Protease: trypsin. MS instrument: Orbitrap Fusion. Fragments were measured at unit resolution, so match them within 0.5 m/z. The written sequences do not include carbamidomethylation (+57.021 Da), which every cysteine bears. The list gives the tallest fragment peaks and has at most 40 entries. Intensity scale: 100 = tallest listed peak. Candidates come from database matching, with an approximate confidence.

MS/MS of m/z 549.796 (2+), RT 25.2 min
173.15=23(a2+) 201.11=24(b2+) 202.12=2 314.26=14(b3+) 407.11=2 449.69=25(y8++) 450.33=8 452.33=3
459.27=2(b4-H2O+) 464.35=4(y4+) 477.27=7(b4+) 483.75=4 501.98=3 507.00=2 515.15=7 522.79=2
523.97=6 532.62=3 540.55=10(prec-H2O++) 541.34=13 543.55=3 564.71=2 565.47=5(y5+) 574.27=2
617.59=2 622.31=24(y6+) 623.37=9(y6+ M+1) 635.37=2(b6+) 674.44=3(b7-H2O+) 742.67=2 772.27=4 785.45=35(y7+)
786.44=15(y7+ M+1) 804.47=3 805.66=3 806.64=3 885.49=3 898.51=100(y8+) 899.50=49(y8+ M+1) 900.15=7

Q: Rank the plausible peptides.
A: TVLYGTGPYK
Probability: 99%
Next best: none in contention

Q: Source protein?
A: Heme-binding protein A (hbpA_3, A0A6N3FWJ8), residues 202 to 211; it is shared, with other genes numbering 1.

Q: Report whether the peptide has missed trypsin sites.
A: Zero.

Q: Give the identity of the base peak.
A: What appears at m/z 898.51 is y8+, namely the last 8 residues (LYGTGPYK), charge 1+.